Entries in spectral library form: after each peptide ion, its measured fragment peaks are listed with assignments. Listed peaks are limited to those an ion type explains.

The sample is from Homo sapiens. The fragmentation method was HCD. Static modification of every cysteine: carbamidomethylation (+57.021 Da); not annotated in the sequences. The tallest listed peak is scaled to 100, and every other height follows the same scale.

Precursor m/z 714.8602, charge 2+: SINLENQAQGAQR
101.071   16% immonium Q
102.055   9% immonium E
158.092   7% y1-NH3
173.128   100% a2
175.119   36% y1
183.113   10% b2-H2O
200.139   42% internal-IN-CO
201.123   53% b2
228.134   34% internal-IN
297.155   6% b3-H2O
298.139   6% b3-NH3
303.177   16% y2
315.165   66% b3
357.174   16% internal-NLE
374.213   8% y3
414.205   4% y4-NH3
428.249   10% b4
431.235   43% y4
542.267   7% y5-NH3
559.295   30% y5
613.301   6% y6-NH3
630.331   50% y6
741.366   10% y7-NH3
758.388   22% y7
855.403   7% y8-NH3
872.433   80% y8
983.469   8% y9-H2O
984.448   10% y9-NH3
1001.476   77% y9
1114.563   28% y10
1211.581   4% y11-NH3
1228.601   20% y11
Probability: 0.99

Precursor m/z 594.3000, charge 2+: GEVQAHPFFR
110.072   14% immonium H
120.081   3% immonium F
158.092   2% y1-NH3
159.077   10% a2
175.119   9% y1
181.108   2% internal-AH-CO
187.071   32% b2
200.103   2% internal-QA
209.104   2% internal-AH
217.133   2% internal-PF-CO
228.134   11% internal-VQ
245.129   7% internal-PF
268.126   2% b3-H2O
286.140   11% b3
299.173   2% internal-VQA
305.160   3% y2-NH3
322.188   6% y2
352.188   8% y5++
357.178   2% internal-EVQ
414.198   2% b4
443.226   13% y7-NH3++
451.736   7% y7++
469.257   3% y3
485.235   3% b5
501.270   7% y8++
549.286   8% y4-NH3
566.309   100% y4
622.297   15% b6
686.344   2% y5-NH3
703.367   38% y5
774.405   41% y6
885.433   7% y7-NH3
902.467   28% y7
1001.533   8% y8
Probability: 0.99

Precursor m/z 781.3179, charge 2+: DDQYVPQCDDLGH
101.071   21% immonium Q
110.072   2% immonium H
133.043   2% immonium C(cam)
136.076   9% immonium Y
156.076   3% y1
203.067   3% a2
213.099   3% y2
226.119   2% internal-PQ
231.060   13% b2
264.133   2% internal-QY-CO
292.127   3% internal-QY
326.182   2% y3
341.110   3% b3-H2O
359.120   51% b3
441.208   3% y4
471.193   3% y8++
494.187   10% a4
501.175   2% internal-PQCD
522.183   33% b4
616.201   9% internal-PQCDD
621.250   3% b5
716.267   9% y6
923.368   3% y8-H2O
941.377   100% y8
1040.441   13% y9
Probability: 0.99

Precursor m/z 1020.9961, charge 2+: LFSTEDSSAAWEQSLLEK
120.081   38% immonium F
129.103   8% y1-H2O
130.087   6% y1-NH3
147.113   22% y1
159.092   8% immonium W
171.076   5% internal-ST-H2O
189.087   7% internal-ST
227.177   7% internal-LL
233.165   80% a2
258.145   10% y2-H2O
261.161   50% b2
276.156   21% y2
300.119   10% internal-STE-H2O
318.133   9% internal-STE
330.183   20% b3-H2O
346.126   10% internal-TED
348.191   24% b3
389.239   45% y3
431.229   6% b4-H2O
433.158   25% internal-STED
465.198   10% internal-FSTE
502.323   23% y4
560.270   6% b5-H2O
589.355   43% y5
675.292   8% b6-H2O
700.395   7% y6-NH3
717.418   32% y6
762.318   6% b7-H2O
846.459   59% y7
920.393   7% b9-H2O
1014.518   8% y8-H2O
1032.545   100% y8
1103.578   95% y9
1174.612   52% y10
1261.652   54% y11
1348.688   40% y12
1463.691   47% y13
1592.744   18% y14
1693.805   9% y15
1780.827   20% y16
Probability: 0.99